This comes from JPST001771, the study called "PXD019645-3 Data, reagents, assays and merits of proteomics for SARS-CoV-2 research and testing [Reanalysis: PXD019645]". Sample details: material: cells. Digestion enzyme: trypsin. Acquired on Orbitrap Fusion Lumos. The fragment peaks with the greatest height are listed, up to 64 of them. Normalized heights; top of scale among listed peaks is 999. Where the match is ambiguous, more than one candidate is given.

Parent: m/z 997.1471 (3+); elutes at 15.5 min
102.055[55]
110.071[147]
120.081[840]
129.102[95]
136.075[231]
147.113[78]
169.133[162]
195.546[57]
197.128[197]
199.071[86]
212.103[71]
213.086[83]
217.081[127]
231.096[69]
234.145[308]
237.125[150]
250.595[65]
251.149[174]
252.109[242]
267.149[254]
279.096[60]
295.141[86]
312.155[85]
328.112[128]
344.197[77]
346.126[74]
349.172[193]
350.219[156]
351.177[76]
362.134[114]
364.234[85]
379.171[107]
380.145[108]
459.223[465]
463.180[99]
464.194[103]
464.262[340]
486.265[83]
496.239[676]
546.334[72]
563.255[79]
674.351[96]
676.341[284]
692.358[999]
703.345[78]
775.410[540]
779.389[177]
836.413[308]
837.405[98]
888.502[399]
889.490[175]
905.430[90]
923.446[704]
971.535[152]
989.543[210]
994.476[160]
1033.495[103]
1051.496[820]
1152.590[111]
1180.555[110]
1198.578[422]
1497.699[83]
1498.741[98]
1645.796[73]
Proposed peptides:
#1 IVHNPDVITYDTEFFFGASGSPVFDSK (99%)
Molecular formula: C139H197N31O43; Intensity explained: 88%; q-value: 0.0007
Peaks accounted for: y6 692.358; imm. F 120.081; y11 1051.496; y9 923.446; y4 496.239; b7 775.410; internal PVFD 459.223; y12 1198.578; b8 888.502; b4 464.262; y2 234.145; y8 836.413; b6 676.341; internal FF-CO 267.149; internal HN 252.109; imm. Y 136.075; b9 989.543; internal PV 197.128; y3 349.172; y7 779.389; internal PV-CO 169.133; y10 994.476; b3 350.219; b9-H2O 971.535; imm. H 110.071; internal DTE-H2O 328.112; internal DT 217.081; internal TYD-H2O 362.134; b10 1152.590; y12-H2O 1180.555; internal TYD 380.145; y11-H2O 1033.495; y6-H2O 674.351; y1-H2O 129.102; y9-H2O 905.430; internal DT-H2O 199.071; internal FF 295.141; internal PDV 312.155; b13 1497.699; b9-H2O²⁺ 486.265; internal PD 213.086; y1 147.113; internal PVF 344.197; internal VHN 351.177; internal DTE 346.126; internal NP 212.103; internal TE 231.096; internal YD 279.096; imm. E 102.055